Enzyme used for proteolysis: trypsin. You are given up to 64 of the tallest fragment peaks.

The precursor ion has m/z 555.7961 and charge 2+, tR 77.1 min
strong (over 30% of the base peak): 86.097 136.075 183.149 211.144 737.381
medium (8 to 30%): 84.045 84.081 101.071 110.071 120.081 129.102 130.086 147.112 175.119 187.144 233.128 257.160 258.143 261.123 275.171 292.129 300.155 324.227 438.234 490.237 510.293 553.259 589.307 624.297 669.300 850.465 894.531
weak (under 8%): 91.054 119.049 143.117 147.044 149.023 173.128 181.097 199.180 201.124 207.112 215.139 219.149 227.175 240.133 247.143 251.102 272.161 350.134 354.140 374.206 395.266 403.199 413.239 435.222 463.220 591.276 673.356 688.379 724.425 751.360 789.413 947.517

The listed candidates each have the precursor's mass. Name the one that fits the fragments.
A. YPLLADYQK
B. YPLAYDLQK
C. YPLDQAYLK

Candidate A, YPLLADYQK. Ion matches (b and y): 11 for A, 7 for B and 6 for C.

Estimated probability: 0.99
What each peak is: imm(Q-NH3) = 84.045; imm(K-NH3) = 84.081; imm(L/I) = 86.097; imm(Q) = 101.071; y1-H2O = 129.102; y1-NH3 = 130.086; imm(Y) = 136.075; y1 = 147.112; int(PL-CO) = 183.149; int(LL-CO) = 199.180; int(PL) = 211.144; int(LL) = 227.175; a2 = 233.128; y2-H2O = 257.160; y2-NH3 = 258.143; b2 = 261.123; y2 = 275.171; int(YQ) = 292.129; int(LAD) = 300.155; int(PLL) = 324.227; int(ADY) = 350.134; b3 = 374.206; int(PLLA) = 395.266; int(LLAD) = 413.239; y3 = 438.234; int(LADY) = 463.220; int(PLLAD) = 510.293; y4 = 553.259; y5 = 624.297; b6 = 673.356; y6 = 737.381; y7 = 850.465; y8 = 947.517
Likely co-fragmented peptide: TDHPFAPITVVSNNR/3 at m/z 556.62, with y1 = 175.119; b3 = 354.140; y4 = 490.237; y5 = 589.307; b6 = 669.300